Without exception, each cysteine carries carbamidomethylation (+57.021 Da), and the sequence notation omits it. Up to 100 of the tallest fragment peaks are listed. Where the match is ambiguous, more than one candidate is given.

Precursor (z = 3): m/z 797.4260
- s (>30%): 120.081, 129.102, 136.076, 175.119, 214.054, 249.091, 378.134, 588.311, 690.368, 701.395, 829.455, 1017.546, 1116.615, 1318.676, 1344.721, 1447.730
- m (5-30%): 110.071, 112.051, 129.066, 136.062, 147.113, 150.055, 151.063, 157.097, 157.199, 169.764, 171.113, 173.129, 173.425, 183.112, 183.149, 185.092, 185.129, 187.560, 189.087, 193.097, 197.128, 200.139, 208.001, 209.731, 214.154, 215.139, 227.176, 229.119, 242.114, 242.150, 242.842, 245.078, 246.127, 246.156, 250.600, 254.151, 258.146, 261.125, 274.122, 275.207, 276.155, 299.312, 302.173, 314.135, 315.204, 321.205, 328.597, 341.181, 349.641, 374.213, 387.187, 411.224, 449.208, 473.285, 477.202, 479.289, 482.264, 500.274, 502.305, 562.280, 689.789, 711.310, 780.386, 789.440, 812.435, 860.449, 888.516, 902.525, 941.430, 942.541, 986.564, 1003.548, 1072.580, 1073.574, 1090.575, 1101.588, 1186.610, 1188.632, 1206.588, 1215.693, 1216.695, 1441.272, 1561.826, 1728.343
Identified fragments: no assignments
Peptide call: unknown
Precursor neutral mass: 2389.256 Da

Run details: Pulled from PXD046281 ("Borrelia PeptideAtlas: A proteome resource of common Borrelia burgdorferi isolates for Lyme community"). In terms of species, the sample is from Borreliella burgdorferi. The sample: run type: fraction series; strain: B31-5A4; extract: total proteome, high pH reversed-phase fractionation; fraction: fraction 3.